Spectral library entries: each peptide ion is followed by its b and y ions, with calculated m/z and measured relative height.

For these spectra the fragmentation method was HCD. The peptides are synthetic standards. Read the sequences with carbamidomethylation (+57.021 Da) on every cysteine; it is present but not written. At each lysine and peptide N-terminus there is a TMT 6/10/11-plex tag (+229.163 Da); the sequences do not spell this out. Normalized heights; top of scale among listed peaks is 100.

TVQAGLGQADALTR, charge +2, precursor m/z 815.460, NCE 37
175.12	32	y1
276.17	6	y2
331.22	48	b1
389.25	4	y3
430.29	31	b2
460.29	100	y4
558.34	36	b3
575.31	5	y5
629.38	18	b4
646.35	4	y6
686.40	28	b5
774.41	3	y7
799.49	19	b6
831.43	12	y8
856.51	9	b7
944.52	4	y9
984.57	8	b8
1001.54	16	y10
1055.60	3	b9
1072.57	17	y11
1170.63	15	b10
1200.63	13	y12
1241.67	5	b11
1299.70	12	y13
1354.75	2	b12
1455.80	4	b13

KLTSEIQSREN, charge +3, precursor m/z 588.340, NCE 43
133.06	12	y1
294.22	35	b1++
350.76	20	b2++
401.28	27	b3++
418.20	2	y3
444.80	19	b4++
505.24	8	y4
509.32	100	b5++
565.86	34	b6++
587.43	6	b1
629.89	25	b7++
633.30	8	y5
673.41	9	b8++
875.42	6	y7
962.45	8	y8
1017.63	9	b5
1063.50	8	y9
1176.59	6	y10

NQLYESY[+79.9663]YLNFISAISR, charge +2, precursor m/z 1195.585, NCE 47
175.12	40	y1
262.15	13	y2
344.21	100	b1
446.27	13	y4
472.27	94	b2
533.30	13	y5
585.36	49	b3
646.39	5	y6
748.42	26	b4
793.46	5	y7
877.46	26	b5
907.50	5	y8
964.49	14	b6
1020.58	4	y9
1183.65	3	y10
1207.52	4	b7
1370.59	3	b8

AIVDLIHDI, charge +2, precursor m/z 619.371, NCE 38
247.13	3	y2
301.21	10	b1
384.19	42	y3
414.29	14	b2
496.31	7	b7++
497.27	2	y4
513.36	10	b3
553.82	16	b8++
610.36	2	y5
628.39	100	b4
741.47	89	b5
854.55	45	b6

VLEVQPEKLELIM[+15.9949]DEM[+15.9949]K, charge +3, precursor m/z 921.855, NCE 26
329.24	50	b1
376.28	25	y1
571.37	50	b3
652.35	50	y3
670.43	25	b4
691.43	25	b8++
747.97	50	b9++
798.49	75	b5
812.49	75	b10++
869.03	75	b11++
870.49	50	y10++
914.42	25	y5
925.57	100	b12++
983.54	75	y12++
999.09	25	b13++
1024.59	50	b7
1056.60	75	b14++
1097.10	25	y14++
1121.13	25	b15++
1218.16	50	y16++

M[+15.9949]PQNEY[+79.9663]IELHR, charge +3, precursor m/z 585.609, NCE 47
156.59	2	y2++
175.12	71	y1
312.18	25	y2
377.21	100	b1
425.26	29	y3
474.26	2	b2
554.30	31	y4
602.32	6	b3
667.39	18	y5
716.36	4	b4
845.40	3	b5
910.42	4	y6

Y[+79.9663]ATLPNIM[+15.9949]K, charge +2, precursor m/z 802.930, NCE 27
376.28	32	y1
473.20	20	b1
523.31	16	y2
544.24	14	b2
636.40	5	y3
645.28	16	b3
750.44	4	y4
758.37	100	b4
847.49	99	y5
960.57	9	y6
969.46	5	b6
1061.62	7	y7
1082.55	11	b7
1132.66	7	y8
1229.58	8	b8